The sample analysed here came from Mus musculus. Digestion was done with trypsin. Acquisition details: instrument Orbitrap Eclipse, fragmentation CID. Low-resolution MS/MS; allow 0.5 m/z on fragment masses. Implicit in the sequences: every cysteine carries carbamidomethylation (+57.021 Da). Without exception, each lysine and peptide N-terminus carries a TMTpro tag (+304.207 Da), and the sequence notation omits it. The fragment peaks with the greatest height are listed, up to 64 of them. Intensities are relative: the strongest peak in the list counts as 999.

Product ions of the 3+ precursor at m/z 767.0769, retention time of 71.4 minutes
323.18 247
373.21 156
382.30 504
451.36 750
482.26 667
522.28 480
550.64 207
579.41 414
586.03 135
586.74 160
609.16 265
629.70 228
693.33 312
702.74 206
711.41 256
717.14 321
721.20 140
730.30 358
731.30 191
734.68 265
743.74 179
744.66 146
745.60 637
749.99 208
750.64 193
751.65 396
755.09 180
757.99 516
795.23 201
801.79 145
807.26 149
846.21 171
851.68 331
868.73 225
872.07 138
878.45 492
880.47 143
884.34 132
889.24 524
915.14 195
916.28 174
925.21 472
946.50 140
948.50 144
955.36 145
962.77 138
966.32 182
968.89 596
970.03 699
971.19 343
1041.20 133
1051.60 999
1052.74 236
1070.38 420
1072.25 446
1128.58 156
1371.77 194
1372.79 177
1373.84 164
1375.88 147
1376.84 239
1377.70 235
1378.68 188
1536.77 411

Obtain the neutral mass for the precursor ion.
With 1.00728 as the proton mass, (m/z − 1.00728) × 3 = 2298.209 Da.

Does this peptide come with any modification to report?
The answer is no.

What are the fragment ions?
451.36  y1+ +K
522.28  y2+ +A
609.16  y3+ +S
382.30  y5++ +PG
878.45  y6+ +D
1128.58  y8+ +SY
730.30  b4+
586.74  b8++
629.70  b9++ +S
711.41  b10++ +Y
1536.77  b11+ +D
846.21  b13++ +PG
889.24  b14++ +S
925.21  b15++ +A
880.47  b14-H2O++
731.30  b4+ 13C

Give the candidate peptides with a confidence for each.
PSLQPWSASYDPGSAK
Chance of being right: 99%

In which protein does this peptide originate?
Carbonic anhydrase 3 (Ca3, P16015), residues 42 to 57.